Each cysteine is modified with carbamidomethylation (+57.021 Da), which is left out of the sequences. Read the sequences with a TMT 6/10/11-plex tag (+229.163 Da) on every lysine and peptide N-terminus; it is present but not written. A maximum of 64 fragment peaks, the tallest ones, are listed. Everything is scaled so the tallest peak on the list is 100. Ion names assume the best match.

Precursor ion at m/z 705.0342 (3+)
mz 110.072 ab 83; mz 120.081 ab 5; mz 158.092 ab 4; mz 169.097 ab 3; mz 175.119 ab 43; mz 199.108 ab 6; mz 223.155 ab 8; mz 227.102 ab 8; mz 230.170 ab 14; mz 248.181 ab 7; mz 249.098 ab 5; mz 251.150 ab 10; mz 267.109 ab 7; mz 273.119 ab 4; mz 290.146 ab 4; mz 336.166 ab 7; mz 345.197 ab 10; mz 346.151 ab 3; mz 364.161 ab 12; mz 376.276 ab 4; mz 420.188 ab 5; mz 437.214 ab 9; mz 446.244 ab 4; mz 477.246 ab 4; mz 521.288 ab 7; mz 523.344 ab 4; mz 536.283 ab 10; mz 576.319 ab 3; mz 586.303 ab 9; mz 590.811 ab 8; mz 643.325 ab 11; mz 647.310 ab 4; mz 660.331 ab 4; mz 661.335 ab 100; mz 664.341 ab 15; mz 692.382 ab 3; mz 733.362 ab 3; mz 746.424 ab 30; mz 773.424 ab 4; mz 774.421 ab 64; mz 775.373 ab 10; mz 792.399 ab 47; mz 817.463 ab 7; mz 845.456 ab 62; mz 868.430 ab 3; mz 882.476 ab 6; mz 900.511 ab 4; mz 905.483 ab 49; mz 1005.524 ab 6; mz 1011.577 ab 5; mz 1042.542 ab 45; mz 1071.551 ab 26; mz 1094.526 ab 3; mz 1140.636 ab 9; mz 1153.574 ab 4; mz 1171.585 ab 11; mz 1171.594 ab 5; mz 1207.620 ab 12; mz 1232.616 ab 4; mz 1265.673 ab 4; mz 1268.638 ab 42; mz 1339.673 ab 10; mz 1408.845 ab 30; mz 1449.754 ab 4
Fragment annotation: 175.119 y1, 290.146 y2, 437.214 y3, 536.283 y4, 664.341 y5, 792.399 y6, 905.483 y7, 1042.542 y8, 1171.585 y9, 1268.638 y10, 1339.673 y11, 345.197 b1, 446.244 b2, 661.335 b5, 774.421 b6, 845.456 b7, 1071.551 b9, 1449.754 b12, 158.092 y1-NH3, 273.119 y2-NH3, 420.188 y3-NH3, 647.310 y5-NH3, 775.373 y6-NH3, 1153.574 y9-H2O, 643.325 b5-H2O, 746.424 a6, 817.463 a7, 169.097 int AP, 199.108 int PE-CO, 223.155 int HL-CO, 227.102 int PE, 249.098 int EH-H2O, 251.150 int HL, 267.109 int EH, 346.151 int PEH-H2O, 364.161 int PEH, 477.246 int PEHL, 733.362 int PEHLQQ, 110.072 H immonium, 120.081 F immonium, 230.170 cleaved tag
Putative peptide: DTGTGIAPEHLQQVFDR
Match probability: 99%
Molecular formula: C89[13C]4H146N25[15N]O30
Theoretical neutral mass: 2112.0803 Da
Error: +0.2 ppm
Order not shown by the fragments: G3-G5

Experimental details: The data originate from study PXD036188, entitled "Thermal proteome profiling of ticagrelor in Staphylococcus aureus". Material from Staphylococcus aureus was analysed. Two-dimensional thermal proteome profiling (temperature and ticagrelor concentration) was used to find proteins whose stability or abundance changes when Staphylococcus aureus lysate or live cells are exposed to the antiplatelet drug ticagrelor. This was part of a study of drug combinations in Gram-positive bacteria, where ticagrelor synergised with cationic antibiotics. Sample conditions: tmt mix: ticagrelor doses and temperatures (2D thermal proteome profiling). Peptides were produced with trypsin as the protease. For these measurements the instrument was Q Exactive.